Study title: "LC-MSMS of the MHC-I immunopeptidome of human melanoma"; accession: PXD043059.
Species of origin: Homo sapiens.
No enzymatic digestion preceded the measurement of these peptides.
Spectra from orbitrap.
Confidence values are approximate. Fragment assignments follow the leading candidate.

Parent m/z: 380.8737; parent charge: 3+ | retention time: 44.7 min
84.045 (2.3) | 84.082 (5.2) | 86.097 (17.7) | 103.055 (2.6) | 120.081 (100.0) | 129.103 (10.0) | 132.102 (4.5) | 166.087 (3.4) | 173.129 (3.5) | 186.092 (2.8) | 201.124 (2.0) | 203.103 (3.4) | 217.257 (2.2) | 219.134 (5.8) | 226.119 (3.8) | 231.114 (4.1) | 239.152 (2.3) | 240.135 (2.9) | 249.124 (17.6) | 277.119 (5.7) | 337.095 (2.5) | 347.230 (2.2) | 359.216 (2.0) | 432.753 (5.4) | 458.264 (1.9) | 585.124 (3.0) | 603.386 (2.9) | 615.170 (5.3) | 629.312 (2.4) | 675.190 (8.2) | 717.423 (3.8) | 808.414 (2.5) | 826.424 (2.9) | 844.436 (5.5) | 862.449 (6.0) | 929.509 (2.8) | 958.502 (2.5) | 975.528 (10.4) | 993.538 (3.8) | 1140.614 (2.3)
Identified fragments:
imm(E-H2O) 84.045
imm(K-NH3) 84.082
imm(L/I) 86.097
imm(F) 120.081
y1 132.102
y2-H2O 201.124
y2 219.134
a2 249.124
b2 277.119
y3 347.230
y6++ 359.216
y7++ 432.753
y4-NH3 458.264
y5 603.386
y6 717.423
y8-H2O 975.528
y8 993.538
precursor 1140.614
Rank 1: FEFNKQKSI
Probability correct: 99%
Modified residues: none; Monoisotopic mass: 1139.5975 Da; Precursor error: +1.5 ppm; Matched intensity: 70%; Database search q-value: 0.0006; Species: Homo sapiens; Observed mass: 1139.599 Da